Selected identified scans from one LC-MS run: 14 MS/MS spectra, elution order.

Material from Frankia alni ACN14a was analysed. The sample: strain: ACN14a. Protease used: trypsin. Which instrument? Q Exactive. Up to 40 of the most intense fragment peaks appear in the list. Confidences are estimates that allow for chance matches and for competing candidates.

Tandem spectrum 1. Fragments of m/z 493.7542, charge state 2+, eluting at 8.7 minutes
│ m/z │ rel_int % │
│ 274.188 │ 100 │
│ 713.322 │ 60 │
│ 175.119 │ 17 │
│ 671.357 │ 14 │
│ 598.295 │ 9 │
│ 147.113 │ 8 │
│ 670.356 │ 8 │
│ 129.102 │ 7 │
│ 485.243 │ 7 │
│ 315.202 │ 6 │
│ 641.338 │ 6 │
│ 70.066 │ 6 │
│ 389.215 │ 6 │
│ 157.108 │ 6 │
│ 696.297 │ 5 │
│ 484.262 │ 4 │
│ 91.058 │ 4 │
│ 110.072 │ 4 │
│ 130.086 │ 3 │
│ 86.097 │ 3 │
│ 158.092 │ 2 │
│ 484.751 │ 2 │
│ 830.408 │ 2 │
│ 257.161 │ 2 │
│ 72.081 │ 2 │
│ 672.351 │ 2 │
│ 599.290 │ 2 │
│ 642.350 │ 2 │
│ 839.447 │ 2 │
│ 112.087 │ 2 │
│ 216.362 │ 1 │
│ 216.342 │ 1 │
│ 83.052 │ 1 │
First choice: RTAGPDDVR
ID confidence: firm, 99%
Calculated mass: 985.4941 Da | Share of listed intensity explained: 74% | Residues whose order the peaks leave open: T2-D6
Marked peaks: 175.119 = y1 +R; 274.188 = y2 +V; 389.215 = y3 +D; 830.408 = y8; 598.295 = b6; 713.322 = b7 +D; 157.108 = y1-H2O; 158.092 = y1-NH3; 257.161 = y2-NH3; 696.297 = b7-NH3; 484.751 = prec-H2O++; 485.243 = prec-NH3++; 70.066 = immonium P; 72.081 = immonium V; 112.087 = immonium R-NH3

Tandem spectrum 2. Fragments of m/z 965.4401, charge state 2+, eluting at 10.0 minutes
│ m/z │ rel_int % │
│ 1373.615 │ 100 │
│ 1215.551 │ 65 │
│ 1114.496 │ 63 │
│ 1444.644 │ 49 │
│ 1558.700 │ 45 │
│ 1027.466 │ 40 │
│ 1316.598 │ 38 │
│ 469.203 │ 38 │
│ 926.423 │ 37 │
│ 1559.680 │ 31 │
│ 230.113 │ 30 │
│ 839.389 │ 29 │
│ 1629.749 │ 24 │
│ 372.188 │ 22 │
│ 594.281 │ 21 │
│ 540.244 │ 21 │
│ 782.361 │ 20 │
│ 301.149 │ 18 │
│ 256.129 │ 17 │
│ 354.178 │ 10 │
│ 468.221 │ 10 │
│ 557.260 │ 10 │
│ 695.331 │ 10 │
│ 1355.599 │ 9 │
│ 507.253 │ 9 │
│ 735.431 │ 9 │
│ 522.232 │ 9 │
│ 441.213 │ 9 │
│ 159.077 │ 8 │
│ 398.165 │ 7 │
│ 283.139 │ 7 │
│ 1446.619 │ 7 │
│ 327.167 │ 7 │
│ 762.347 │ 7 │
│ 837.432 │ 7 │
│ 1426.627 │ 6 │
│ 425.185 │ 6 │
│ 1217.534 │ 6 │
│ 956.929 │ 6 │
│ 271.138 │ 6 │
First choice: TGAAANAGTTSTSGSTSGSTSR
ID confidence: firm, 99%
Calculated mass: 1928.8672 Da | Share of listed intensity explained: 87% | Residues whose order the peaks leave open: T1-G2, G18-R22
Marked peaks: 507.253 = y5; 594.281 = y6 +S; 695.331 = y7 +T; 782.361 = y8 +S; 839.389 = y9 +G; 926.423 = y10 +S; 1027.466 = y11 +T; 1114.496 = y12 +S; 1215.551 = y13 +T; 1316.598 = y14 +T; 1373.615 = y15 +G; 1444.644 = y16 +A; 1558.700 = y17 +N; 1629.749 = y18 +A; 159.077 = b2 +TG; 230.113 = b3 +A; 301.149 = b4 +A; 372.188 = b5 +A; 557.260 = b7 +NA; 1355.599 = y15-H2O; 1426.627 = y16-H2O; 283.139 = b4-H2O; 354.178 = b5-H2O; 468.221 = b6-H2O; 469.203 = b6-NH3; 540.244 = b7-NH3; 1217.534 = b15-H2O; 956.929 = prec-NH3++; 271.138 = internal GAAA

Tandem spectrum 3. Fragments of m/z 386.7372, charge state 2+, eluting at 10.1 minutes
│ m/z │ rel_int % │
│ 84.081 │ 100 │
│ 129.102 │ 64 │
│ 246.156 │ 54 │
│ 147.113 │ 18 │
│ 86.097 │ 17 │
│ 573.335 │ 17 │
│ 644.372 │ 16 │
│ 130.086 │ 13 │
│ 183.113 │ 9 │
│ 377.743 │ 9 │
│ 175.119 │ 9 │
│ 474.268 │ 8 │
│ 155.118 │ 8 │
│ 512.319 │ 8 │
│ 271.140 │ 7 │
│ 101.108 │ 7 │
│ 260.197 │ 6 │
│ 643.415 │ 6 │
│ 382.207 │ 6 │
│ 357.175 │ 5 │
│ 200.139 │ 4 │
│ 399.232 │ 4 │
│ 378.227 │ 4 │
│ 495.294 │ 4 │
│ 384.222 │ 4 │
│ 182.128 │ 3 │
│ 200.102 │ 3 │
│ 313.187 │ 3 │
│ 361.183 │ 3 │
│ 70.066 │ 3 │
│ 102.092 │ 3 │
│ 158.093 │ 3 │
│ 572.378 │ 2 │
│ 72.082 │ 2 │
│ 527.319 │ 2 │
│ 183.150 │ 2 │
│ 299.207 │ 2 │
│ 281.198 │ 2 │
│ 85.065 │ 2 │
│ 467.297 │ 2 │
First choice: KAVIDAR
ID confidence: firm, 99%
Calculated mass: 771.4603 Da | Share of listed intensity explained: 59% | Residues whose order the peaks leave open: none
Marked peaks: 175.119 = y1 +R; 246.156 = y2 +A; 361.183 = y3 +D; 474.268 = y4 +I; 573.335 = y5 +V; 644.372 = y6 +A; 200.139 = b2 +KA; 299.207 = b3 +V; 527.319 = b5 +ID; 158.093 = y1-NH3; 182.128 = b2-H2O; 183.113 = b2-NH3; 281.198 = b3-H2O; 101.108 = a1; 378.227 = prec-NH3++; 72.082 = immonium V; 84.081 = immonium K-NH3; 86.097 = immonium L/I
Apparently also in the isolation window: KAQAIIK, 2+, precursor 386.26. Ions: 147.113 = y1; 260.197 = y2; 399.232 = b4; 512.319 = b5; 572.378 = y5; 643.415 = y6

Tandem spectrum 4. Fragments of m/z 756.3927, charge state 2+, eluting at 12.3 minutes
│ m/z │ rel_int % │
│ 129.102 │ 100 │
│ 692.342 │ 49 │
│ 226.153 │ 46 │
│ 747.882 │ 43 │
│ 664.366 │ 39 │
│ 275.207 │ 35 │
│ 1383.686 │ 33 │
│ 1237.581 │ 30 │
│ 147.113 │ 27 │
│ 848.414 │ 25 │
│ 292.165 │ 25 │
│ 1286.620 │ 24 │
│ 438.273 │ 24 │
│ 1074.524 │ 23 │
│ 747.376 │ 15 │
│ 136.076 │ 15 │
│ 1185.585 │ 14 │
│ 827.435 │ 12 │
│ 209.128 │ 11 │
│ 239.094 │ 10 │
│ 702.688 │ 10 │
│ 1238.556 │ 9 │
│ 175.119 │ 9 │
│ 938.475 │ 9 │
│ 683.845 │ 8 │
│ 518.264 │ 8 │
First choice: KPTTEQYPEYKK
ID confidence: firm, 99%
Calculated mass: 1510.7668 Da | Share of listed intensity explained: 93% | Residues whose order the peaks leave open: T4-Q6, P8-E9
Marked peaks: 147.113 = y1 +K; 275.207 = y2 +K; 438.273 = y3 +Y; 664.366 = y5 +PE; 827.435 = y6 +Y; 1185.585 = y9 +TEQ; 1286.620 = y10 +T; 1383.686 = y11 +P; 692.342 = y11++; 226.153 = b2 +KP; 848.414 = b7; 1074.524 = b9 +PE; 1237.581 = b10 +Y; 129.102 = y1-H2O; 938.475 = y7-NH3; 209.128 = b2-NH3; 747.376 = prec-H2O++; 747.882 = prec-NH3++; 292.165 = internal YK; 518.264 = internal PEYK; 136.076 = immonium Y

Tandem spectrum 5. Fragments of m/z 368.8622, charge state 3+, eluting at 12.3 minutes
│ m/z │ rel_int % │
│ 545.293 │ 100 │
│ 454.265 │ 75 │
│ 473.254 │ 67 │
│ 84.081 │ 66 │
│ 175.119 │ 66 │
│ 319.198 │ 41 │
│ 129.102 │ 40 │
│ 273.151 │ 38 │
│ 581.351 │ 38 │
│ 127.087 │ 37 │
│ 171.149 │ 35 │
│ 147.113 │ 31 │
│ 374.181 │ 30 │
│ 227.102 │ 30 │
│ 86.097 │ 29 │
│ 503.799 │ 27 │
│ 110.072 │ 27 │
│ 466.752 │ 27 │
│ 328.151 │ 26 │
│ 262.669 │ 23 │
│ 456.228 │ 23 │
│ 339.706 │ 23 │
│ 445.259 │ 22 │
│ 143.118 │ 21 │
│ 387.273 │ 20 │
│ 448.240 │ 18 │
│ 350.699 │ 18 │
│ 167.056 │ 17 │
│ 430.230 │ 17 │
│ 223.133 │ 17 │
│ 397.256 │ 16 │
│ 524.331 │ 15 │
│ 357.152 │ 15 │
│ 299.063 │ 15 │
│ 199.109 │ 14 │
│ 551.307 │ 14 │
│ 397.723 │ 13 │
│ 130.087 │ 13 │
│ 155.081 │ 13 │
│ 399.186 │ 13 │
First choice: KMNVSPETAK
ID confidence: firm, 99%
Calculated mass: 1103.5645 Da | Share of listed intensity explained: 43% | Residues whose order the peaks leave open: K1-V4, T8-A9
Marked peaks: 147.113 = y1 +K; 319.198 = y3 +TA; 448.240 = y4 +E; 545.293 = y5 +P; 273.151 = y5++; 473.254 = b4; 129.102 = y1-H2O; 130.087 = y1-NH3; 430.230 = y4-H2O; 456.228 = b4-NH3; 445.259 = a4; 328.151 = internal PET; 399.186 = internal PETA; 84.081 = immonium K-NH3

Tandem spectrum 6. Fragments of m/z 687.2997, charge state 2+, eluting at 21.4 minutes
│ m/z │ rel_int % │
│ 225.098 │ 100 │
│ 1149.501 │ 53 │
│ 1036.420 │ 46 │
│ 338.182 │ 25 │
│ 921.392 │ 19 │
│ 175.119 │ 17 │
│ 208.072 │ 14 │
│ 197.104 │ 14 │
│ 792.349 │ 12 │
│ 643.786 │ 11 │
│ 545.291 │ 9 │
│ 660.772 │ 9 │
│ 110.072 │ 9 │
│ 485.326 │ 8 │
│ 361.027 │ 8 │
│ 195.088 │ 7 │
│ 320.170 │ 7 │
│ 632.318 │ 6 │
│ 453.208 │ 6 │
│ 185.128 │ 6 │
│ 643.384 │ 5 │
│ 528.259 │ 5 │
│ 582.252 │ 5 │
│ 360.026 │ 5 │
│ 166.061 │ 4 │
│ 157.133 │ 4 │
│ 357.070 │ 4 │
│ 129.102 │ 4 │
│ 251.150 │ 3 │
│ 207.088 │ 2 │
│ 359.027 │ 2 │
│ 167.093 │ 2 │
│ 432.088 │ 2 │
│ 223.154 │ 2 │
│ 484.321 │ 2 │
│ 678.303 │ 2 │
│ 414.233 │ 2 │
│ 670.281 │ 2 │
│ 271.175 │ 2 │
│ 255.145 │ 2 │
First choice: SHLDEC[Carbamidomethyl]SPC[Carbamidomethyl]LR
ID confidence: firm, 99%
Calculated mass: 1372.5864 Da | Share of listed intensity explained: 79% | Residues whose order the peaks leave open: P8-L10
Marked peaks: 175.119 = y1 +R; 545.291 = y4 +PC[Carbamidomethyl]L; 632.318 = y5 +S; 792.349 = y6 +C[Carbamidomethyl]; 921.392 = y7 +E; 1036.420 = y8 +D; 1149.501 = y9 +L; 643.786 = y10++ +H; 225.098 = b2 +SH; 338.182 = b3 +L; 453.208 = b4 +D; 582.252 = b5 +E; 271.175 = y2-NH3; 528.259 = y4-NH3; 207.088 = b2-H2O; 320.170 = b3-H2O; 197.104 = a2; 223.154 = internal HL-CO; 251.150 = internal HL; 110.072 = immonium H

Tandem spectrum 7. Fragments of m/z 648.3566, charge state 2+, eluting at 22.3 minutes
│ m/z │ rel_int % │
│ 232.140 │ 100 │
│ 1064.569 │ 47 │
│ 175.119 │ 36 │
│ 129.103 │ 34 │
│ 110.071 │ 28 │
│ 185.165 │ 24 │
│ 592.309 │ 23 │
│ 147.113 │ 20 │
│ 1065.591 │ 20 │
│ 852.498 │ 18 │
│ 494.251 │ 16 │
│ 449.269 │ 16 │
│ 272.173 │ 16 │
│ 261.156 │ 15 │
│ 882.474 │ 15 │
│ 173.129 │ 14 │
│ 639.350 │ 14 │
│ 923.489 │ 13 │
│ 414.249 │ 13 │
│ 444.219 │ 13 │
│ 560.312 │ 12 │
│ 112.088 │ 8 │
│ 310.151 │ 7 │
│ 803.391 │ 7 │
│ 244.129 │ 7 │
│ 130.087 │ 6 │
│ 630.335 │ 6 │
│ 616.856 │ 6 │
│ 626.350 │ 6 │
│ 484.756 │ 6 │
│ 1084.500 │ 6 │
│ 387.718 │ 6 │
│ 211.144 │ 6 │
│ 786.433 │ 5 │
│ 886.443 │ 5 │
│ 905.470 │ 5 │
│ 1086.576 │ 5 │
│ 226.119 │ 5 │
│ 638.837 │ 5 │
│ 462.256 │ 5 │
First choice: TVGRPLVEPDGR
ID confidence: good, 90%
Calculated mass: 1294.6993 Da | Share of listed intensity explained: 46% | Residues whose order the peaks leave open: T1-R4, P5-E8, P9-D10
Marked peaks: 175.119 = y1 +R; 232.140 = y2 +G; 444.219 = y4 +PD; 882.474 = y8; 414.249 = b4; 852.498 = b8; 1064.569 = b10 +PD; 173.129 = a2; 639.350 = prec-H2O++; 211.144 = internal PL; 112.088 = immonium R-NH3

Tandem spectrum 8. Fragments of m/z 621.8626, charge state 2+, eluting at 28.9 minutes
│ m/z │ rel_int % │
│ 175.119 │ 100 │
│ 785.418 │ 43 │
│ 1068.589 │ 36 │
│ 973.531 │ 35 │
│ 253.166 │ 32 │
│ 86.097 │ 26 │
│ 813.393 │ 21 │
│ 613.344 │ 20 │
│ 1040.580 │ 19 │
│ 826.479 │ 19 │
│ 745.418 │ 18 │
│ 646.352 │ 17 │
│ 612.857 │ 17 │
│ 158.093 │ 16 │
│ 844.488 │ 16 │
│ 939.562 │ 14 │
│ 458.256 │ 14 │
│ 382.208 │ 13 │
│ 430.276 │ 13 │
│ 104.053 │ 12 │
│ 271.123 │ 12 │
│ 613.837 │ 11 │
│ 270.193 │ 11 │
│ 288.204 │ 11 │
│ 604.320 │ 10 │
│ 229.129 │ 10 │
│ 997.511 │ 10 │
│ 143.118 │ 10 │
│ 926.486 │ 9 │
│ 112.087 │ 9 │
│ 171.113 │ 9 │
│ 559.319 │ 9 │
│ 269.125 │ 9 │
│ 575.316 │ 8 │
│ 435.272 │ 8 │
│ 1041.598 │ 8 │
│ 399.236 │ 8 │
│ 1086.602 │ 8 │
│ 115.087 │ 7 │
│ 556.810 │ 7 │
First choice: IREVVASALER
ID confidence: firm, 99%
Calculated mass: 1241.7092 Da | Share of listed intensity explained: 57% | Residues whose order the peaks leave open: I1-R2, S7-A8
Marked peaks: 175.119 = y1 +R; 575.316 = y5; 646.352 = y6 +A; 745.418 = y7 +V; 844.488 = y8 +V; 973.531 = y9 +E; 270.193 = b2 +IR; 399.236 = b3 +E; 826.479 = b8; 939.562 = b9 +L; 158.093 = y1-NH3; 556.810 = y10-NH3++; 253.166 = b2-NH3; 382.208 = b3-NH3; 612.857 = prec-H2O++; 613.344 = prec-NH3++; 86.097 = immonium L/I; 112.087 = immonium R-NH3
Apparently also in the isolation window: GLMRPEEIAAR, 2+, precursor 621.84. Ions: 171.113 = b2; 430.276 = y4; 458.256 = b4; 559.319 = y5; 785.418 = y7; 813.393 = b7; 997.511 = b9

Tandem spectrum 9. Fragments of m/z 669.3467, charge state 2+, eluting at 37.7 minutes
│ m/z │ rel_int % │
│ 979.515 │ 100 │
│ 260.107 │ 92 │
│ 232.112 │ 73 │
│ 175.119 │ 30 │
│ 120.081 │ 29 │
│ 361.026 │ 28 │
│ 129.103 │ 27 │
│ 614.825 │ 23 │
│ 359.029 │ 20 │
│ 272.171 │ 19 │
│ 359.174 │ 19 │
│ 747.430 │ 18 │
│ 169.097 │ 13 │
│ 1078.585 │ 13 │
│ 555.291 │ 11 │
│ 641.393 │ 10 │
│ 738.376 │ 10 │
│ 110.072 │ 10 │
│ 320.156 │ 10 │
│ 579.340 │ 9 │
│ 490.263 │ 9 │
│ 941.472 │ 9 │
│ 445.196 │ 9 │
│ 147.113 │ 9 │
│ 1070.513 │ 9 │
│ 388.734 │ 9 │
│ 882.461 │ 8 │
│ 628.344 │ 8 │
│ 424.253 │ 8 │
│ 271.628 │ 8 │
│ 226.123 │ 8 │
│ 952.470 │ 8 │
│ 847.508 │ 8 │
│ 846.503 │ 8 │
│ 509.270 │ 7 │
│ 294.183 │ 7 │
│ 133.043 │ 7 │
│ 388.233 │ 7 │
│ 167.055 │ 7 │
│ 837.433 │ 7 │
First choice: C[Carbamidomethyl]VVPTLPMGAHR
ID confidence: good, 90%
Calculated mass: 1336.6744 Da | Share of listed intensity explained: 50% | Residues whose order the peaks leave open: C1-V2, T5-H11
Marked peaks: 175.119 = y1 +R; 882.461 = y8; 979.515 = y9 +P; 490.263 = y9++; 1078.585 = y10 +V; 260.107 = b2 +C[Carbamidomethyl]V; 359.174 = b3 +V; 133.043 = a1; 232.112 = a2; 110.072 = immonium H

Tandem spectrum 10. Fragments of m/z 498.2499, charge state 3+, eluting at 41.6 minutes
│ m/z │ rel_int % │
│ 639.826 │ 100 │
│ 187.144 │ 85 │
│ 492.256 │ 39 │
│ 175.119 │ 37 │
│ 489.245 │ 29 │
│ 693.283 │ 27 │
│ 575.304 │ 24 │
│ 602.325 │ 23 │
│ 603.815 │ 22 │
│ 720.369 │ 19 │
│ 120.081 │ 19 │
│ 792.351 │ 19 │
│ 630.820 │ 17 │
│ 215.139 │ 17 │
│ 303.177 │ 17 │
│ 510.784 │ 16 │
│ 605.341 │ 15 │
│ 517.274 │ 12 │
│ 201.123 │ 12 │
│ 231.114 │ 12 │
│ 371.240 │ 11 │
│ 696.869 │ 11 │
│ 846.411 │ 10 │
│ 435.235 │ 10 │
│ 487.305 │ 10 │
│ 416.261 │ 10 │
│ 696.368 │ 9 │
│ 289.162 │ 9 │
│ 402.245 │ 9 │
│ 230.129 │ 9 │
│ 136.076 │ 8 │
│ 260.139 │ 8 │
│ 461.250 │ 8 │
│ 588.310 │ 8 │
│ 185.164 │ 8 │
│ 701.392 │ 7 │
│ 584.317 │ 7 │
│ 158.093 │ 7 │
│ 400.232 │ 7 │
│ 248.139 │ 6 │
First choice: ERYDEVVDALGAR
ID confidence: firm, 99%
Calculated mass: 1491.7318 Da | Share of listed intensity explained: 22% | Residues whose order the peaks leave open: E1-E5, D8-A9, G11-A12
Marked peaks: 175.119 = y1 +R; 303.177 = y3 +GA; 416.261 = y4 +L; 602.325 = y6 +DA; 701.392 = y7 +V; 693.283 = b5; 792.351 = b6 +V; 158.093 = y1-NH3; 584.317 = y6-H2O; 136.076 = immonium Y

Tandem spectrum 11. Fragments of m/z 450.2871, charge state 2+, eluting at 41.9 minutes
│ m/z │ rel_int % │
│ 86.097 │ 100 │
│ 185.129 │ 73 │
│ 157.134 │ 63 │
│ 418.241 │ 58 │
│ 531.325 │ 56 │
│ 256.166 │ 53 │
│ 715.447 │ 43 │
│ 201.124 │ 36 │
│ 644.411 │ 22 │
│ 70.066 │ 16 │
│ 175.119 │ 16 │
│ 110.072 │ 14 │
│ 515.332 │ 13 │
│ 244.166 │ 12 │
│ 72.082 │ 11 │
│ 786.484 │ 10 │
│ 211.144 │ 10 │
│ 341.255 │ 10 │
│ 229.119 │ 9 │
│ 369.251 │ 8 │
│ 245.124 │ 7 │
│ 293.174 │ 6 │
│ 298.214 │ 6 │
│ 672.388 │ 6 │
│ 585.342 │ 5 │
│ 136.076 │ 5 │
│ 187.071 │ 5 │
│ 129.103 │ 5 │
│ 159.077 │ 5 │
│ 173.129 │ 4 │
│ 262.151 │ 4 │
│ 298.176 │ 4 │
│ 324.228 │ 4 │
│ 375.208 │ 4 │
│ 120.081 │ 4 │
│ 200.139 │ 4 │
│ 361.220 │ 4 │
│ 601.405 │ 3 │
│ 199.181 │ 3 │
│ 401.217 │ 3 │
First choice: LAALLGVSR
ID confidence: firm, 99%
Calculated mass: 898.5600 Da | Share of listed intensity explained: 75% | Residues whose order the peaks leave open: none
Marked peaks: 175.119 = y1 +R; 262.151 = y2 +S; 361.220 = y3 +V; 418.241 = y4 +G; 531.325 = y5 +L; 644.411 = y6 +L; 715.447 = y7 +A; 786.484 = y8 +A; 185.129 = b2 +LA; 256.166 = b3 +A; 369.251 = b4 +L; 245.124 = y2-NH3; 401.217 = y4-NH3; 157.134 = a2; 341.255 = a4; 298.214 = internal ALL; 72.082 = immonium V; 86.097 = immonium L/I

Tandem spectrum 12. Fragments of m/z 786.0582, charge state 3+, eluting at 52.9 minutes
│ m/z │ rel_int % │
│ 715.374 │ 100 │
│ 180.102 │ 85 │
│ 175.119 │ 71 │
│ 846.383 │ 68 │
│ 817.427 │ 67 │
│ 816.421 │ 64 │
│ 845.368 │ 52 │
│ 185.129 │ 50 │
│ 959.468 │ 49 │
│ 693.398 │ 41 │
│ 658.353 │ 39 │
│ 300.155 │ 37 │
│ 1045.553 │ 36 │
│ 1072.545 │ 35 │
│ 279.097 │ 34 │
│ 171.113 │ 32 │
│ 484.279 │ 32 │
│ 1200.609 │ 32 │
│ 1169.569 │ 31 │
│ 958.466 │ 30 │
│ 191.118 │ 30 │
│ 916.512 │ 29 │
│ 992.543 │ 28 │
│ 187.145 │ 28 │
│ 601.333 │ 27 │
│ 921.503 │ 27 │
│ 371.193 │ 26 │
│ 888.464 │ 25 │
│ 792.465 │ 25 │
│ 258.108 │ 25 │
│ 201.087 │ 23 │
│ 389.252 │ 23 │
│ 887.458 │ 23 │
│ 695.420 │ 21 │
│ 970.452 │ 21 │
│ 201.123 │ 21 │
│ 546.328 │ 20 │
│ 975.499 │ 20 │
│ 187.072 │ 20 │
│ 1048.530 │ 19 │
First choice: LM[Oxidation]DTETLSKDDVAEVFATVQK
ID confidence: good, 90%
Calculated mass: 2355.1516 Da | Share of listed intensity explained: 11% | Residues whose order the peaks leave open: L1-M2, D3-V12, A17-K21
Marked peaks: 546.328 = y5; 693.398 = y6 +F; 792.465 = y7 +V; 921.503 = y8 +E; 992.543 = y9 +A; 1048.530 = y19++

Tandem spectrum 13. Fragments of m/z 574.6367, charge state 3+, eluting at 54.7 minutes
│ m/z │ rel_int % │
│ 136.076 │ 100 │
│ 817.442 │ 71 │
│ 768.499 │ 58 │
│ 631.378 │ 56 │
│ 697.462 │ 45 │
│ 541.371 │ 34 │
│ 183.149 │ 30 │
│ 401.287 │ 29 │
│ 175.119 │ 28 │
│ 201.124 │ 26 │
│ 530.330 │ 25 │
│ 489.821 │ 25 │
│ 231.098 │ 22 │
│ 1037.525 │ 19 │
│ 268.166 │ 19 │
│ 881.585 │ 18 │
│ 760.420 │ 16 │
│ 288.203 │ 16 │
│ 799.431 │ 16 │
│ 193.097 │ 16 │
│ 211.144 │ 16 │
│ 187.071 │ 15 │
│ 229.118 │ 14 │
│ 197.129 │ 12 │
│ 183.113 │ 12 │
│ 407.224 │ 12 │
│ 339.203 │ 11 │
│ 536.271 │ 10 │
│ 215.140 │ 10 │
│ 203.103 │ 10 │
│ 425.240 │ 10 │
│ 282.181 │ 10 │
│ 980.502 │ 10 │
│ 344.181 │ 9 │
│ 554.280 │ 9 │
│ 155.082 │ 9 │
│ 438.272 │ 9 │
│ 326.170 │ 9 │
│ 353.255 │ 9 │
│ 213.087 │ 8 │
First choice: EVLTELGYGETEILR
ID confidence: firm, 99%
Calculated mass: 1720.8883 Da | Share of listed intensity explained: 61% | Residues whose order the peaks leave open: E1-V2, L3-L6
Marked peaks: 175.119 = y1 +R; 288.203 = y2 +L; 401.287 = y3 +I; 530.330 = y4 +E; 631.378 = y5 +T; 760.420 = y6 +E; 817.442 = y7 +G; 980.502 = y8 +Y; 1037.525 = y9 +G; 229.118 = b2 +EV; 799.431 = y7-H2O; 425.240 = b4-H2O; 554.280 = b5-H2O; 201.124 = a2; 187.071 = internal GE; 197.129 = internal LT-H2O; 203.103 = internal TE-CO; 213.087 = internal TE-H2O; 215.140 = internal LT; 231.098 = internal TE; 326.170 = internal LTE-H2O; 344.181 = internal LTE; 136.076 = immonium Y
Apparently also in the isolation window: LGPLAGVPLALK, 2+, precursor 574.87. Ions: 268.166 = b3; 541.371 = y5; 697.462 = y7; 768.499 = y8; 881.585 = y9

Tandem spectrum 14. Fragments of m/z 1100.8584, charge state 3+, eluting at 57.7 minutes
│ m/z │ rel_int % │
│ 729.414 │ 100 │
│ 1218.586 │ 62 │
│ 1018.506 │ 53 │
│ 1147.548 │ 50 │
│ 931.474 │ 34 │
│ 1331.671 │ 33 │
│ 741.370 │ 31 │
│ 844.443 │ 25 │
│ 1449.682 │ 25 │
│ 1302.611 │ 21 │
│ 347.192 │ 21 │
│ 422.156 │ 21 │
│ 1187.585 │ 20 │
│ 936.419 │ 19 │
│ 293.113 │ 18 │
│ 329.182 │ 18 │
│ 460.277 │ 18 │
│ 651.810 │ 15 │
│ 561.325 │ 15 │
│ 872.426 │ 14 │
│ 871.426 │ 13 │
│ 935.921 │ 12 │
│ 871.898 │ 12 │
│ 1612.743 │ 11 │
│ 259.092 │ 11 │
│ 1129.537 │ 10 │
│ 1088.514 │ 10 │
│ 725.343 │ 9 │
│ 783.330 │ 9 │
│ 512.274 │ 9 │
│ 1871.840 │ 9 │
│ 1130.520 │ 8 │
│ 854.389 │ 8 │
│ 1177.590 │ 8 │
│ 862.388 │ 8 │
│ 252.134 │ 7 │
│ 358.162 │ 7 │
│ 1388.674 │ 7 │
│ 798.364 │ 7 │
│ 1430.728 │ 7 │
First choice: FSQLHQPSYVDFYEEVLAESSDPATIEAK
ID confidence: firm, 99%
Calculated mass: 3299.5510 Da | Share of listed intensity explained: 89% | Residues whose order the peaks leave open: F1-Q6, P7-Y9, P23-A24, E27-K29
Marked peaks: 347.192 = y3 +EAK; 460.277 = y4 +I; 561.325 = y5 +T; 729.414 = y7 +PA; 844.443 = y8 +D; 931.474 = y9 +S; 1018.506 = y10 +S; 1147.548 = y11 +E; 1218.586 = y12 +A; 1331.671 = y13 +L; 1430.728 = y14 +V; 741.370 = b6; 1088.514 = b9 +PSY; 1187.585 = b10 +V; 1302.611 = b11 +D; 651.810 = b11++; 1449.682 = b12 +F; 725.343 = b12++; 1612.743 = b13 +Y; 935.921 = b15++ +EE; 329.182 = y3-H2O; 1129.537 = y11-H2O; 1130.520 = y11-NH3; 798.364 = b13-NH3++; 862.388 = b14-H2O++; 259.092 = internal EE; 293.113 = internal YE; 358.162 = internal EEV; 422.156 = internal YEE; 512.274 = internal PATIE; 936.419 = b15++ 13C